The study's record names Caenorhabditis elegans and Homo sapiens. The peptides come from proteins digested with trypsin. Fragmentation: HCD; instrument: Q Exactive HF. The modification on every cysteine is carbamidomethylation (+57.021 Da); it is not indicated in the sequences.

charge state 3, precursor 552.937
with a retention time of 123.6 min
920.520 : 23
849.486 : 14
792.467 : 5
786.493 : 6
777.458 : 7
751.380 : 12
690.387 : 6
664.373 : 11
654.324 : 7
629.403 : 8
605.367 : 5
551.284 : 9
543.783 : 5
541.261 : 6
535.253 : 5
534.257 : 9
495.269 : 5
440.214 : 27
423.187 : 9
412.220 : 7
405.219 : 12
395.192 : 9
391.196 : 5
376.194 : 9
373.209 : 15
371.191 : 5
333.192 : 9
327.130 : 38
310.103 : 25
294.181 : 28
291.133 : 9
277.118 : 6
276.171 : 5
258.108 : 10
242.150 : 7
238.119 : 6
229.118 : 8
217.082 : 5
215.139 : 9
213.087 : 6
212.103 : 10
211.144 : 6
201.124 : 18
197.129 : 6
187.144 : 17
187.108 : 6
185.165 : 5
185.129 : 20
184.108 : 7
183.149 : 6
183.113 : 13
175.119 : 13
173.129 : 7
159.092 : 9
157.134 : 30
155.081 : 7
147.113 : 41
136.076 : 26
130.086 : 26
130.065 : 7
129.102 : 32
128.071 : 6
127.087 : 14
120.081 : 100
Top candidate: QTLSEFEAPTGYWK
Reliability: 0.90
Could also be: n/a
PTMs: none
Protein: Cytochrome c oxidase subunit 4 (cox-4, Q9U329)
Location: 95-108
Measured neutral mass: 1655.789 Da
Order not fixed by the main ion series: Q1-A8, T10-Y12
Assignments: 147.113 -> y1, 333.192 -> y2, 654.324 -> y5, 751.380 -> y6, 376.194 -> y6^2, 129.102 -> y1-18, 130.086 -> y1-17, 212.103 -> b2-18, 213.087 -> b2-17, 412.220 -> b4-18, 541.261 -> b5-18, 120.081 -> Imm-F, 136.076 -> Imm-Y, 159.092 -> Imm-W